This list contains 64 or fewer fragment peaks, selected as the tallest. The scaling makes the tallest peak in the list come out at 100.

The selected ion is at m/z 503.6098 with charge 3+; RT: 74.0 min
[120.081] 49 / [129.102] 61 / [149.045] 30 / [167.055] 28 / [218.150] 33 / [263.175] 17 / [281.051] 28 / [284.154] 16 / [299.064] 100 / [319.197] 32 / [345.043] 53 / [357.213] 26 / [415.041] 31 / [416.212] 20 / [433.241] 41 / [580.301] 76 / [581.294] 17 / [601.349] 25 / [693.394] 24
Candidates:
* LKDIMTNIFNTAK [firm]
Precursor error: +0.5 ppm | Share of listed intensity explained: 40% | Cleavages seen: 5 of 12 | Protein match: Glutamate dehydrogenase (gdhA, A0A0H2ZR49) | Protein positions: 402-414 | Protein's organism: Streptococcus pneumoniae | Observed mass: 1507.808 Da | Residues whose order the peaks leave open: L1-D3, I4-N7, I8-F9, A12-K13
Peak annotations: 218.150 is y2, 319.197 is y3, 433.241 is y4, 693.394 is y6, 357.213 is b3, 129.102 is y1-H2O, 416.212 is y4-NH3, 120.081 is F immonium

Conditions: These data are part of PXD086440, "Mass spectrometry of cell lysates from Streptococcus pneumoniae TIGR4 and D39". The study's record names Streptococcus pneumoniae TIGR4 and Streptococcus pneumoniae D39. Cell lysates of Streptococcus pneumoniae strains TIGR4, a TIGR4 prp deletion mutant and D39 were fractionated by size-exclusion chromatography to identify an unknown protease. Protein bands from SDS-PAGE of the collected fractions were excised and identified by LC-MS/MS. Experimental condition: strain: TIGR4; genotype: wild type; material: cell lysate; extract: size-exclusion fractions 4-5, >10 kDa, SDS-PAGE band. Enzymatic digestion was performed using trypsin. Mass spectrometer: Q Exactive HF.